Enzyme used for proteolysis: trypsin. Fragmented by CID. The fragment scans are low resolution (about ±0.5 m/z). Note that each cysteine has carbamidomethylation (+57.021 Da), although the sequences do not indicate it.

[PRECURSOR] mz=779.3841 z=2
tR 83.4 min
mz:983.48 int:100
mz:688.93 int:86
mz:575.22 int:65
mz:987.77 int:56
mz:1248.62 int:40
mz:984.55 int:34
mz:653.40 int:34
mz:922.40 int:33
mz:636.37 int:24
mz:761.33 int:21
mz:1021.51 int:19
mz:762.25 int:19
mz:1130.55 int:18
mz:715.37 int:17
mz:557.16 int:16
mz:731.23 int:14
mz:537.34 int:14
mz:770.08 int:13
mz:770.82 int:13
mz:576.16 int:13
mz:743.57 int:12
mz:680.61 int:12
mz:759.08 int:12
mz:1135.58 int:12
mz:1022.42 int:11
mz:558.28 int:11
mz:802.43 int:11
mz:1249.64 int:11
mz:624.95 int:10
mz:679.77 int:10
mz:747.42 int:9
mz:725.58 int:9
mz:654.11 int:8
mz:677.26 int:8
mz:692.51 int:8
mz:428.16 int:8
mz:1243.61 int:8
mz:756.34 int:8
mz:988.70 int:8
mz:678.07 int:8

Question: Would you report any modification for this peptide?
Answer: Yes. To report: oxidation on M5.

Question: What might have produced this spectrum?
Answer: NTVLM(ox)PSYVNIGAY, 0.99

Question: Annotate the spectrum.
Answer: {"y5": 537.34, "y6": 636.37, "y9": 983.48, "y10": 1130.55, "y11": 1243.61, "b4": 428.16, "b5": 575.22, "b8": 922.40, "b9": 1021.51, "b10": 1135.58, "b11": 1248.62, "b5 13C": 576.16, "y9 13C": 984.55, "b9 13C": 1022.42, "b11 13C": 1249.64}

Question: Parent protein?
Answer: 2,3,4,5-tetrahydropyridine-2,6-dicarboxylate N-succinyltransferase (dapD, Q8X8Y7), residues 120 to 133.